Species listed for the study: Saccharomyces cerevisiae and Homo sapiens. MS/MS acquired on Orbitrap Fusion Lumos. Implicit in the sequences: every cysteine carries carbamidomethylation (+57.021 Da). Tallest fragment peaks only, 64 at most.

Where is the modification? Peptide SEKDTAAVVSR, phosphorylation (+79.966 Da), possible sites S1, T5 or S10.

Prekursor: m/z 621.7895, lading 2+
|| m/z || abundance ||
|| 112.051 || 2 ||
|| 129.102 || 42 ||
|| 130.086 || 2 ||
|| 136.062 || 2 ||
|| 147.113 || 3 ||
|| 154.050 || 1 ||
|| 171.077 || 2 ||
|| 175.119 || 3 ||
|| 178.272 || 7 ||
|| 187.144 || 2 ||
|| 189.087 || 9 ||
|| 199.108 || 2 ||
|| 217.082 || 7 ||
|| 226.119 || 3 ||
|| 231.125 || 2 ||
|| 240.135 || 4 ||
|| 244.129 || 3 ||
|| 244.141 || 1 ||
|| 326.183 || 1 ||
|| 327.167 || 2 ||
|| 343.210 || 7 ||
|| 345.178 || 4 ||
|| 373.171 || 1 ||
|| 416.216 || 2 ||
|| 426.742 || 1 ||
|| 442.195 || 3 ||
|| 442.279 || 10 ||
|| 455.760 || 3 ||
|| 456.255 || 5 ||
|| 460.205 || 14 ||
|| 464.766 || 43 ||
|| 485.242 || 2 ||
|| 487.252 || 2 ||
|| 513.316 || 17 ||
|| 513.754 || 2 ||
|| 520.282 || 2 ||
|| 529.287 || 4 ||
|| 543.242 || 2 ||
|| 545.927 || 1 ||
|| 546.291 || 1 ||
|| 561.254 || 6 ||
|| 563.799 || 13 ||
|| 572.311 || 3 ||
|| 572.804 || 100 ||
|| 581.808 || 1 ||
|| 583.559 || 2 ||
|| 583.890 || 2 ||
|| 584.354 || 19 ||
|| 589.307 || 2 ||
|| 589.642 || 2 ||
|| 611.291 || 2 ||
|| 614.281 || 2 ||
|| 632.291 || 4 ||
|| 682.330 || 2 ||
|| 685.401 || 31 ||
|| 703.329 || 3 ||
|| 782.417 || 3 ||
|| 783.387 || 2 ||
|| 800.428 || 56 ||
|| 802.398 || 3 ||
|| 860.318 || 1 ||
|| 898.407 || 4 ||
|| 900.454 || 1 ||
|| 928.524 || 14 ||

S10 is the site: SEKDTAAVVS(ph)R. There is a fit between b5 at 561.254, b6 at 632.291 and b7 at 703.329 and S10, and none between b5 at 561.254, b6 at 632.291 and b7 at 703.329 and T5. When tested against b2 at 217.082, b4 at 460.205 and b5 at 561.254, the placement at S10 holds and the placement at S1 does not.

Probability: 0.99
Matched peaks: 175.119 -> y1, 611.291 -> y5, 682.330 -> y6, 898.407 -> y8, 513.754 -> y9 2+, 217.082 -> b2, 345.178 -> b3, 460.205 -> b4, 561.254 -> b5, 632.291 -> b6, 703.329 -> b7, 802.398 -> b8, 244.141 -> y2-H3PO4, 343.210 -> y3-H3PO4, 442.279 -> y4-H3PO4, 513.316 -> y5-H3PO4, 584.354 -> y6-H3PO4, 685.401 -> y7-H3PO4, 800.428 -> y8-H3PO4, 928.524 -> y9-H3PO4, 464.766 -> y9-H3PO4 2+, 529.287 -> y10-H3PO4 2+, 327.167 -> b3-H2O, 442.195 -> b4-H2O, 543.242 -> b5-H2O, 614.281 -> b6-H2O, 189.087 -> a2, 572.804 -> precursor-H3PO4 2+, 244.129 -> internal-KD, 373.171 -> internal-EKD, 416.216 -> internal-KDTA